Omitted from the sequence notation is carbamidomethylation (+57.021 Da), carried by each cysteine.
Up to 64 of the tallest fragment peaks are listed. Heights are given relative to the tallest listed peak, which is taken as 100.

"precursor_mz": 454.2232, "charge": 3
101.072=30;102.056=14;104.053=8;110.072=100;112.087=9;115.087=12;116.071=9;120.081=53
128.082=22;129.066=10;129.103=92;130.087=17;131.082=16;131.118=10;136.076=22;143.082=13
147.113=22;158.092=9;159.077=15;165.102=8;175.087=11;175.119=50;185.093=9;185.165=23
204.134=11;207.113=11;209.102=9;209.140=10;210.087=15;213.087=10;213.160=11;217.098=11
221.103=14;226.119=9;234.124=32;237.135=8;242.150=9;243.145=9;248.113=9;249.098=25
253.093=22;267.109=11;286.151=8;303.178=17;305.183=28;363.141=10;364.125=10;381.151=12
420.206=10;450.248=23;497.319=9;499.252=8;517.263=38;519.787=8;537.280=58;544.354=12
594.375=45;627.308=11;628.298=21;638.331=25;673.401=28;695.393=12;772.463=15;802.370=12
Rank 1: LQHDQTTSFQR
Estimated confidence: 99%
Competing matches: none close
Mods: none
Chemical formula: C57H89N19O20
Theoretical neutral mass: 1359.6531 Da
Precursor error: -3.9 ppm
Intensity explained: 32%
Bond coverage: 6 of 10
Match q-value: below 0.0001
Source protein: FAR1 domain-containing protein (NCU07855, Q7SBV3)
Taxon: Neurospora crassa
Observed mass: 1359.648 Da
Residues whose order the peaks leave open: L1-Q2, H3-T6
Fragment matches:
imm H	110.07
y4	537.28
imm F	120.08
y1	175.12
imm Q	101.07
y5	638.33
y3	450.25
y2	303.18
QHD internal	381.15
imm R-17	112.09
y1-17	158.09
b2	242.15
y2-17	286.15

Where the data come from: The sample originates from Neurospora crassa. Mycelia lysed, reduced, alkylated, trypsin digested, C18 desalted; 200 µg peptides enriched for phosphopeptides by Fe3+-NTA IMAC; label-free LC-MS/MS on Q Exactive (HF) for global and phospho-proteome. Sample details: strain: FGSC 2489; genotype: wild type; medium: Vogel's salts, pre-grown on 2% sucrose; treatment: D-galacturonic acid + L-rhamnose; dose: 1 mM each; time: 2 minute. The enzyme used for digestion was trypsin.